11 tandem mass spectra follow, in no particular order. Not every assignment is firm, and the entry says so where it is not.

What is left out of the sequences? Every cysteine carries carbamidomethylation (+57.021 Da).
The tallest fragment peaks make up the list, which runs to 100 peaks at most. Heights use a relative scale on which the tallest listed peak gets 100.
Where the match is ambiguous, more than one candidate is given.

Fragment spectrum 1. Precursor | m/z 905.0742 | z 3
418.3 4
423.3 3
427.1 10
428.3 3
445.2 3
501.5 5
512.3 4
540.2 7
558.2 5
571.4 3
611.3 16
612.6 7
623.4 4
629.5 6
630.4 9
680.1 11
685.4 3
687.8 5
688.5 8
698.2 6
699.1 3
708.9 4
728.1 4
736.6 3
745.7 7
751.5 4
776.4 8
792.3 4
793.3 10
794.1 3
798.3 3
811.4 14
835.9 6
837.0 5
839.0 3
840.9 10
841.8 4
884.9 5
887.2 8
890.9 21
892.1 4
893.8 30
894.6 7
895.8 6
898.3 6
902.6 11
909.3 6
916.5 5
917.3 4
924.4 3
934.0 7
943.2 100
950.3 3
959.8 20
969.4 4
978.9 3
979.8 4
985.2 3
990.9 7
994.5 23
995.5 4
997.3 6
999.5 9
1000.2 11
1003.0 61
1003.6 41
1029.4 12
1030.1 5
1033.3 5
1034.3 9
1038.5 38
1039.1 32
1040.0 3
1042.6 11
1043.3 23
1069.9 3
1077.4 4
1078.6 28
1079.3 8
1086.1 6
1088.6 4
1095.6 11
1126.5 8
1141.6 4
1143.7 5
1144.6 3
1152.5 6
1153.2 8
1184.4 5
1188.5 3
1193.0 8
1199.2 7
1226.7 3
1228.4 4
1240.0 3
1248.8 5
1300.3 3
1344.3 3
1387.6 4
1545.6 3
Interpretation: (ac)-SEADLASLSVEDSQAS(ph)VGSKPDAEAK
Match confidence: low, 40%
Not ruled out: (ac)-SEADLASLSVEDS(ph)QASVGSKPDAEAK - very low, 30%; (ac)-SEADLASLS(ph)VEDSQASVGSKPDAEAK - very low, 20%
Localization is not certain.
Peak labels for the leading candidate:
418.3  y4
630.4  y6
902.6  y9
943.2  y18++
999.5  y19++
1043.3  y20++
1078.6  y21++
1193.0  y23++
445.2  b4
558.2  b5
916.5  b9
1545.6  b15
1042.6  b20++
1141.6  y12-H3PO4
840.9  y16-H2O++
893.8  y18-H3PO4++
994.5  y20-H3PO4++
1029.4  y21-H3PO4++
1086.1  y22-H3PO4++
1143.7  y23-H3PO4++
427.1  b4-H2O
611.3  b6-H2O
811.4  b8-H2O
890.9  y17-NH3++ or y17-H2O++
917.3  b9 isotope

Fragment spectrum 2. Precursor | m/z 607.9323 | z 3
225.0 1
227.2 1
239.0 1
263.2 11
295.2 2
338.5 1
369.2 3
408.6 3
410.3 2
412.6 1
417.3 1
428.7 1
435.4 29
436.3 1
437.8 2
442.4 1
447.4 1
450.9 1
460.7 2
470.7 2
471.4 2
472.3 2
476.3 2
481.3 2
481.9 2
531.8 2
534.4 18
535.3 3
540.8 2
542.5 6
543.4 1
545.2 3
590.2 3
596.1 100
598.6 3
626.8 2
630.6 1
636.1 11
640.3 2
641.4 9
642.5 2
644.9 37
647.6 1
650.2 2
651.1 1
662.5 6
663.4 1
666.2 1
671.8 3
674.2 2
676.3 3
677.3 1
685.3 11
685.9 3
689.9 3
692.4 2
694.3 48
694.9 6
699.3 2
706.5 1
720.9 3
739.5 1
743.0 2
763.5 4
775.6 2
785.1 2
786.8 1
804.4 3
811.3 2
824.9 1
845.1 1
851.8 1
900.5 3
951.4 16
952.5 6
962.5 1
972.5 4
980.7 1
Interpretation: RM(ox)S(ph)EVGSESTQVPYR
Match confidence: low, 45%
Not ruled out: RM(ox)SEVGS(ph)ESTQVPYR - low, 45%; RM(ox)SEVGSES(ph)TQVPYR - very low, 5%
Localization is not certain.
Peak labels for the leading candidate:
435.4  y3
534.4  y4
662.5  y5
763.5  y6
676.3  y12++
699.3  b5
972.5  b8
644.9  b11++
694.3  b12++
743.0  b13++
437.8  b8-H3PO4++
531.8  b10-H3PO4++
596.1  b11-H3PO4++
636.1  b11-H2O++
685.3  b12-H2O++
775.6  b14-H3PO4++
436.3  y3 isotope
535.3  y4 isotope
663.4  y5 isotope

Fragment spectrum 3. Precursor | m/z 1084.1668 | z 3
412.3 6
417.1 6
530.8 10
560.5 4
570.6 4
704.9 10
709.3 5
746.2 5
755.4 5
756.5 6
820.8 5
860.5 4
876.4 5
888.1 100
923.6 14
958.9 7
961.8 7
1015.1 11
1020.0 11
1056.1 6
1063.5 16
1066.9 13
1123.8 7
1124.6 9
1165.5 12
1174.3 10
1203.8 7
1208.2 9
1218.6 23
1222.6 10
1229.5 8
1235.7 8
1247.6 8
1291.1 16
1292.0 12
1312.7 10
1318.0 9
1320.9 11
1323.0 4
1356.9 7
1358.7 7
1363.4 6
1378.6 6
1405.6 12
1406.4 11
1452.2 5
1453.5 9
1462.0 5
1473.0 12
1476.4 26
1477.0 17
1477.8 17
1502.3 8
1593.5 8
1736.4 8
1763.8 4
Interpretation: S(ph)DGEAAPVVVEEAAAPGEPM(ox)DINTAVQM(ox)VLK
Match confidence: fairly high, 90%
Mods: phosphorylation on S1, oxidation on M20 and oxidation on M28; Residues whose order the peaks leave open: S1-A6, P7-V8, E11-A14, P16-I22, N23-K31
Peak labels:
1020.0  y9
888.1  y16++
923.6  y17++
1123.8  y21++
1222.6  y23++
1320.9  y25++
1405.6  b14
709.3  b8-H3PO4
1378.6  b15-H3PO4
1124.6  b23-H3PO4++
1235.7  a12
1406.4  b14 isotope

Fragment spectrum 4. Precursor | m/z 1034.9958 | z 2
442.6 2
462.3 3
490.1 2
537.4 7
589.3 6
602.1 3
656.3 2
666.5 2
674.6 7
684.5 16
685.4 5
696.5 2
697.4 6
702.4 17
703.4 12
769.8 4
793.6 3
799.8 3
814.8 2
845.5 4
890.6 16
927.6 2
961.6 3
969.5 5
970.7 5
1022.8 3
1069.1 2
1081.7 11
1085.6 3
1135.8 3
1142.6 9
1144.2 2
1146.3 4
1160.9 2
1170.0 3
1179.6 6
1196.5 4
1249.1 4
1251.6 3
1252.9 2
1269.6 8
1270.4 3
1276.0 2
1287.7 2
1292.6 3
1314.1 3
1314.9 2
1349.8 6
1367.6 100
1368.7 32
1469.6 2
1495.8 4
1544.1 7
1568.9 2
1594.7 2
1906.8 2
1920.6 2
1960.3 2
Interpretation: AFSGLLIPGAAT(ph)PPGLSS(ph)PR
Match confidence: medium, 75%
Not ruled out: AFSGLLIPGAAT(ph)PPGLS(ph)SPR - very low, 15%
Localization is not certain.
Peak labels for the leading candidate:
696.5  y6
890.6  y8
1142.6  y10
1367.6  y13
589.3  b6
702.4  b7
927.6  b10
1179.6  b12
1196.5  y11-NH3
1269.6  y13-H3PO4
1349.8  y13-H2O
1495.8  y15-H3PO4
684.5  b7-H2O
1081.7  b12-H3PO4
674.6  a7
970.7  a11
685.4  b7-H2O isotope
1368.7  y13 isotope

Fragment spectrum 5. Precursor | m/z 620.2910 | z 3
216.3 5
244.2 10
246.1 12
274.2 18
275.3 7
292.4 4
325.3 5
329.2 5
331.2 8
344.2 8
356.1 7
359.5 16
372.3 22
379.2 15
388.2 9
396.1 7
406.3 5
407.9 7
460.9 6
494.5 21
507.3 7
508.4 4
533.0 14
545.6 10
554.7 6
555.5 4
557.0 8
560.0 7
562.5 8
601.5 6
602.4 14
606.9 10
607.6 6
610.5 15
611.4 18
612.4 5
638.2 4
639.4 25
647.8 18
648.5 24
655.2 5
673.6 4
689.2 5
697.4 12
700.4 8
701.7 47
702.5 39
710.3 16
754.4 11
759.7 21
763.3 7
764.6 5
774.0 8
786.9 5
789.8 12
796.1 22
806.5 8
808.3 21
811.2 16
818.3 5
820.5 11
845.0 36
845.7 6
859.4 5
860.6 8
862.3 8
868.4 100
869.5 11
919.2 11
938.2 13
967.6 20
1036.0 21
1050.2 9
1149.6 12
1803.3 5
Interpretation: AVAAAEAIT(ph)SALAS(ph)LDPK
Match confidence: medium, 80%
Not ruled out: AVAAAEAITS(ph)ALAS(ph)LDPK - very low, 20%
Localization is not certain.
Peak labels for the leading candidate:
244.2  y2
639.4  y5
710.3  y6
638.2  y11++
774.0  y14++
845.0  y16++
697.4  b8
1149.6  b12
806.5  y7-NH3
533.0  y10-H3PO4++
796.1  y16-H3PO4++
845.7  y17-H3PO4++
701.7  b15-H3PO4++
759.7  b16-H3PO4++
808.3  b16++ or b17-H3PO4++

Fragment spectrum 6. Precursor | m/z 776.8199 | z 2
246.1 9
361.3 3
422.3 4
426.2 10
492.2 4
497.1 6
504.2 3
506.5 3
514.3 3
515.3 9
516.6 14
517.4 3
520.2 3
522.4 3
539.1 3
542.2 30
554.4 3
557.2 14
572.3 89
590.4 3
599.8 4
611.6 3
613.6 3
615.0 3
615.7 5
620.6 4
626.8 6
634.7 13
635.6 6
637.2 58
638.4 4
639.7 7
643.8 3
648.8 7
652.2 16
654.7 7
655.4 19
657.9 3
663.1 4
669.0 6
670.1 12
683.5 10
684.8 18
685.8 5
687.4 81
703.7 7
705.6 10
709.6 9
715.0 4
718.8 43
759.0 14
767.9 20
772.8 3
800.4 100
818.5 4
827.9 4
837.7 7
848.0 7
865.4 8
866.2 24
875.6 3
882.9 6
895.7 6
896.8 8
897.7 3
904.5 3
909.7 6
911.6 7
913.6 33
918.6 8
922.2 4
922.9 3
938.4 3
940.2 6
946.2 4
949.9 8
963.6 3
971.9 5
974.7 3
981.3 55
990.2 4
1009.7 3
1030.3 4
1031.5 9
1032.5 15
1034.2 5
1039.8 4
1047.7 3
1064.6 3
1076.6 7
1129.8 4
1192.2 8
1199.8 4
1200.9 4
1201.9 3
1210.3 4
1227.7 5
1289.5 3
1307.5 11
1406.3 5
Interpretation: ASS(ph)S(ph)FILDGPGDVK
Match confidence: low, 55%
Not ruled out: AS(ph)SS(ph)FILDGPGDVK - very low, 35%; AS(ph)S(ph)SFILDGPGDVK - very low, 10%
Localization is not certain.
Peak labels for the leading candidate:
246.1  y2
361.3  y3
515.3  y5
572.3  y6
687.4  y7
800.4  y8
913.6  y9
1227.7  y11
866.2  b7
981.3  b8
1192.2  b11
1307.5  b12
542.2  b5-H3PO4
655.4  b6-H3PO4
1289.5  b12-H2O
767.9  precursor-H2O++

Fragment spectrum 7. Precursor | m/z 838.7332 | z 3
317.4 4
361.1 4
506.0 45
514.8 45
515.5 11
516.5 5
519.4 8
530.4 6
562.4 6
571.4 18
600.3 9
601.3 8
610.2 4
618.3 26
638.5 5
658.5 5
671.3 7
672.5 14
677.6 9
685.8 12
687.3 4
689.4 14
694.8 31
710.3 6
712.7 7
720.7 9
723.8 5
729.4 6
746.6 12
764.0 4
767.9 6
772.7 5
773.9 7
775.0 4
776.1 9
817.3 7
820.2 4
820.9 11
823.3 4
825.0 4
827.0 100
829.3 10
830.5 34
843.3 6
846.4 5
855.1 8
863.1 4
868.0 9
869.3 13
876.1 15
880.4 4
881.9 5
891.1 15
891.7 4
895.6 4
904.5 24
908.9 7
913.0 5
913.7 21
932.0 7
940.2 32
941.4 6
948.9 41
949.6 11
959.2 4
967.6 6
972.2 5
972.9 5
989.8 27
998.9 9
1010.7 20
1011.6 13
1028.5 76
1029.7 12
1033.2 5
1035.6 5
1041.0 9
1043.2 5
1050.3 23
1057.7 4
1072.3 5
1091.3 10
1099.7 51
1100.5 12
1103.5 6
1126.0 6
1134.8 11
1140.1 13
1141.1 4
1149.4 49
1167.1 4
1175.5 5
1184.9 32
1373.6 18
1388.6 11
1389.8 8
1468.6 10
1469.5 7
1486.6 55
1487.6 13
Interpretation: FVNSAVAGS(ph)GSGSGDLPTGTQQVVAK
Match confidence: low, 45%
Not ruled out: FVNSAVAGSGS(ph)GSGDLPTGTQQVVAK - very low, 30%; FVNSAVAGSGSGS(ph)GDLPTGTQQVVAK - very low, 20%
Localization is not certain.
Peak labels for the leading candidate:
317.4  y3
672.5  y6
830.5  y8
1028.5  y10
514.8  y10++
571.4  y11++
948.9  y20++
998.9  y21++
1134.8  y24++
361.1  b3
519.4  b5
618.3  b6
689.4  b7
746.6  b8
1373.6  b15
687.3  b15++
1486.6  b16
1099.7  b23++
1149.4  b24++
1184.9  b25++
1010.7  y10-H2O
876.1  y18-H2O++
904.5  y19-H2O++
600.3  b6-H2O
671.3  b7-H2O
1103.5  b13-H3PO4
638.5  b15-H3PO4++
1388.6  b16-H3PO4
1468.6  b16-H2O
694.8  b16-H3PO4++
1041.0  b22-H2O++
1140.1  b24-H2O++
1050.3  b22++ or b23-H3PO4++
1011.6  y10-H2O isotope
1389.8  b16-H3PO4 isotope
1469.5  b16-H2O isotope
1487.6  b16 isotope

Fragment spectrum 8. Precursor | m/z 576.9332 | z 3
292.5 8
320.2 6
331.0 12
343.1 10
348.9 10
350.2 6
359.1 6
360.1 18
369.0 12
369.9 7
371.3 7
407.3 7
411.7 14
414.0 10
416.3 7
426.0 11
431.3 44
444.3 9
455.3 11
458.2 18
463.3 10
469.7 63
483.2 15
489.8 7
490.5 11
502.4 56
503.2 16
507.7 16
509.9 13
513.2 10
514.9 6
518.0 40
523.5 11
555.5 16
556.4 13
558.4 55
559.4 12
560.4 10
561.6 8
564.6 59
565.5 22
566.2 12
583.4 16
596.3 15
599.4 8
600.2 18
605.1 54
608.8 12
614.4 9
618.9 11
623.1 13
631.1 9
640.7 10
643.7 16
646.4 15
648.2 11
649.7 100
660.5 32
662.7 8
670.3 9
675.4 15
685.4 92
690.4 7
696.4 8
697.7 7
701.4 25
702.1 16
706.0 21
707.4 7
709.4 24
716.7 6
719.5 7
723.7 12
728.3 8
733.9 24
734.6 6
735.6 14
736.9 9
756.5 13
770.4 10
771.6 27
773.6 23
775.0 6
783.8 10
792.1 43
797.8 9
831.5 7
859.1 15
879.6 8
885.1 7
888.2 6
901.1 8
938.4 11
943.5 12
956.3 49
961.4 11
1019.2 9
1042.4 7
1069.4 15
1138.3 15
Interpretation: TS(ph)GM(ox)LDPSALSAAANVK
Match confidence: low, 55%
Not ruled out: T(ph)SGM(ox)LDPSALSAAANVK - low, 45%
Localization is not certain.
Peak labels for the leading candidate:
431.3  y4
502.4  y5
660.5  y7
773.6  y8
514.9  y11++
701.4  b6
614.4  b12++
649.7  b13++
685.4  b14++
792.1  b16++
938.4  b9-H2O
469.7  b9-H2O++
503.2  y5 isotope

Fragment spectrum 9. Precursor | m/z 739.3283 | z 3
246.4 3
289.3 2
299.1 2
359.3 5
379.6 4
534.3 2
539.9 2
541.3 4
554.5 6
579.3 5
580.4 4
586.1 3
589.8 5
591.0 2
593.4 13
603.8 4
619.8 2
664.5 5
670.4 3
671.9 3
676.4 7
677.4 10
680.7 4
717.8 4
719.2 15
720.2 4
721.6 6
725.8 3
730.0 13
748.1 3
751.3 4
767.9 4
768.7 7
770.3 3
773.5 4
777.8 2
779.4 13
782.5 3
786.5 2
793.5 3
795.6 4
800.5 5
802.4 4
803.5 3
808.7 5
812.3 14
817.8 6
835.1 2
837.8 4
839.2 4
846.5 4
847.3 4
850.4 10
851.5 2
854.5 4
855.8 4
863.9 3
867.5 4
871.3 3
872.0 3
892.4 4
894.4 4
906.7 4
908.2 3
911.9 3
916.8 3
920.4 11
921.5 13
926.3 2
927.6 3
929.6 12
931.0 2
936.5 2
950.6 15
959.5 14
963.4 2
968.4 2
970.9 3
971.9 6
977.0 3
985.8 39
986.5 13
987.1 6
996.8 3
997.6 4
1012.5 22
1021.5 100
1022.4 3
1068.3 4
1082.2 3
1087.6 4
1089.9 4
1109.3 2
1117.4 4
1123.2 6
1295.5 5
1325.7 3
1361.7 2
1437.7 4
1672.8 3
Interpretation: VAQPM(ox)S(ph)PSSAATAAADASM(ox)LAR
Match confidence: medium, 70%
Not ruled out: VAQPM(ox)SPS(ph)SAATAAADASM(ox)LAR - very low, 10%; VAQPM(ox)SPSS(ph)AATAAADASM(ox)LAR - very low, 5%
Localization is not certain.
Peak labels for the leading candidate:
359.3  y3
593.4  y5
664.5  y6
779.4  y7
850.4  y8
921.5  y9
959.5  y19++
299.1  b3
894.4  b8
1295.5  b13
1437.7  b15
719.2  b15++
812.3  b17++
929.6  b19++
985.8  b20++
1021.5  b21++
950.6  y19-H2O++
670.4  b15-H3PO4++
920.4  b19-H2O++
1012.5  b21-H2O++
851.5  y8 isotope

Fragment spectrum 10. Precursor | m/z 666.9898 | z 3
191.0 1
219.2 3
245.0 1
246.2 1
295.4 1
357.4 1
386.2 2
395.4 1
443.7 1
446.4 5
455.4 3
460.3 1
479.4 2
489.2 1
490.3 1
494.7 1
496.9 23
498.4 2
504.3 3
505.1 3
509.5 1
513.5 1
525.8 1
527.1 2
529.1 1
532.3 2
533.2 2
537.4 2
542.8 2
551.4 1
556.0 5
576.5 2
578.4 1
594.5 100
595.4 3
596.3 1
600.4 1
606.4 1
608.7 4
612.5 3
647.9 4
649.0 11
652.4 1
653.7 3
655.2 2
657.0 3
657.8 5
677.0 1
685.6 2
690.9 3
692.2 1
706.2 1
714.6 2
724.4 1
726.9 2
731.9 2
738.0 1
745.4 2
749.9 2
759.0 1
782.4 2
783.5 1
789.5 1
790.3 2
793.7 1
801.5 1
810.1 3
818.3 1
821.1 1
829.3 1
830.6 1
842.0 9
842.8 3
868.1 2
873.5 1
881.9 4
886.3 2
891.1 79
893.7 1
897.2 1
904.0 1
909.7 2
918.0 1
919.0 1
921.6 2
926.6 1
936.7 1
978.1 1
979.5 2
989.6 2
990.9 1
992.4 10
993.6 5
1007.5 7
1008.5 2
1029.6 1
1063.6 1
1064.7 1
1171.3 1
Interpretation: FAPVRS(ph)PTAPLDYEEVK
Match confidence: fairly high, 95%
Mods: phosphorylation on S6; Residues whose order the peaks leave open: F1-A2, P3-T8, P10-L11, D12-K17
Peak labels:
782.4  y6
992.4  y8
496.9  y8++
532.3  y9++
891.1  y15++
594.5  y15+++
219.2  b2
1007.5  b9
842.0  y15-H3PO4++
455.4  b9-H3PO4++
783.5  y6 isotope
1008.5  b9 isotope

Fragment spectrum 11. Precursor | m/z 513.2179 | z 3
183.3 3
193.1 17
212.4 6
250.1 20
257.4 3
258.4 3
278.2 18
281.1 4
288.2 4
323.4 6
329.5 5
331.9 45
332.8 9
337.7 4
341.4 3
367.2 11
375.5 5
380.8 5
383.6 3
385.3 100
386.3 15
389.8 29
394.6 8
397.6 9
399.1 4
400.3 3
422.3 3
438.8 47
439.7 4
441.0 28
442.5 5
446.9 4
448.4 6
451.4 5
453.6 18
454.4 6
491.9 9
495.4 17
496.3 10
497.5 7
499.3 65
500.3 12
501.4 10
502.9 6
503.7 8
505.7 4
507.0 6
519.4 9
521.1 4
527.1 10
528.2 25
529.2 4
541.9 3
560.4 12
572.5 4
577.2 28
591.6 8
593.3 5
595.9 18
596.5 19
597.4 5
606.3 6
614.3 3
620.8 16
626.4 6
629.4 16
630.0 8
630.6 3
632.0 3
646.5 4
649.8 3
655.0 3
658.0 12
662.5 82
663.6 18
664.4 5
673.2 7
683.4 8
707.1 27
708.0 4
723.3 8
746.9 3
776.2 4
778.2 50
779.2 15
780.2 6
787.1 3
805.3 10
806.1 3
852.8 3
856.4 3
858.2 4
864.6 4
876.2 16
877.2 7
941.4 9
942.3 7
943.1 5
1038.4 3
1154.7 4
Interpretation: S(ph)IDDM(ox)FAYNPIR
Match confidence: high, 99%
Mods: phosphorylation on S1 and oxidation on M5; Residues whose order the peaks leave open: S1-I2, D3-M5, I11-R12
Peak labels:
288.2  y2
385.3  y3
193.1  y3++
499.3  y4
250.1  y4++
662.5  y5
331.9  y5++
441.0  y7++
629.4  y10++
281.1  b2
805.3  b6
876.2  b7
438.8  b7++
778.2  b7-H3PO4
389.8  b7-H3PO4++
941.4  b8-H3PO4
528.2  b9-H3PO4++
367.2  y6++ or y3-H2O
577.2  b9++ or b10-H3PO4++
386.3  y3 isotope
500.3  y4 isotope
663.6  y5 isotope
779.2  b7-H3PO4 isotope
806.1  b6 isotope
877.2  b7 isotope

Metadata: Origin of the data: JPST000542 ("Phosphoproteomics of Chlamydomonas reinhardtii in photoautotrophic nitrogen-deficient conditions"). The study asks which phosphorylation events depend on the kinase TAR1 in Chlamydomonas reinhardtii under photoautotrophic nitrogen-deficient conditions with air containing 5% CO2. Wild type, the tar1-1 mutant and a third line (C1, probably a complemented line) were sampled at 0, 0.5 and 6 h, with four replicates each, for phosphoproteomics. Protease used: trypsin. Spectra from LTQ Orbitrap. Fragments were measured at unit resolution, so match them within 0.5 m/z.